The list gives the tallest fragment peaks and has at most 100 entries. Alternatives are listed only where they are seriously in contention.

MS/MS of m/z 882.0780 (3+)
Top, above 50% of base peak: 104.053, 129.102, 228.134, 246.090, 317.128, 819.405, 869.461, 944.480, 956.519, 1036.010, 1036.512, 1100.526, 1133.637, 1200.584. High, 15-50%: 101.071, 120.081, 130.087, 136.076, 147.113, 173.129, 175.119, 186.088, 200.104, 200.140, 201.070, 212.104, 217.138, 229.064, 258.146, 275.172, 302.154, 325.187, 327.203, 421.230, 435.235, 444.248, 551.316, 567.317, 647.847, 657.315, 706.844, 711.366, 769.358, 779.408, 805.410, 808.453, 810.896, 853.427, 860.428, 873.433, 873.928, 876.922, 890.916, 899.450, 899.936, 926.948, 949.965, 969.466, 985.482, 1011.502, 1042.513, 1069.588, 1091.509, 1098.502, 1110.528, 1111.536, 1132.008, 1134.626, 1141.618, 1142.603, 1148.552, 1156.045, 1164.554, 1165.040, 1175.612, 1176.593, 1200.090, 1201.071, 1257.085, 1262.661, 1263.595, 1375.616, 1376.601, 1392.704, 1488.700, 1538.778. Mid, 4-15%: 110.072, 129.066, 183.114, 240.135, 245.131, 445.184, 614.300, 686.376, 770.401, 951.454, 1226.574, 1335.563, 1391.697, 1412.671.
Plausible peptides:
- MNAQETATGMAFEEPIDEKKFEK	probable, 90%
Chemical formula: C114H178N28O40S2
Calculated monoisotopic mass: 2643.2197 Da
Precursor error: -2.8 ppm
Species: Homo sapiens
Observed mass: 2643.212 Da
Explained peaks:
mz,ion
246.090,b2
1036.512,y18++ isotope
1133.637,y9
129.102,y1-H2O
104.053,imm(M)
317.128,b3
1200.584,y21++ isotope
1100.526,y19++
1036.010,y18++
120.081,imm(F)
147.113,y1
985.482,y17++
949.965,y16++
899.450,y15++
1200.090,y21++
1262.661,y10
101.071,imm(Q)
1538.778,y12
1156.045,y20-NH3++
1164.554,y20++
258.146,y2-H2O
1091.509,y19-H2O++
229.064,b2-NH3
130.087,y1-NH3
1257.085,y22++
551.316,y4
808.453,y6
567.317,y9++
890.916,y15-NH3++
805.410,y13++
1391.697,y11
445.184,b4

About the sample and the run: The sample under study is from Homo sapiens. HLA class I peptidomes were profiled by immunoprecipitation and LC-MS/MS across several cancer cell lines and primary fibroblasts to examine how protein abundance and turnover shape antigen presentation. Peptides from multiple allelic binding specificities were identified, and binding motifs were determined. Experimental condition: strain: HCC1937; material: cells; extract: HLA class I bound peptides (immunoprecipitation); method: Q Exactive. Fragmentation was carried out by HCD.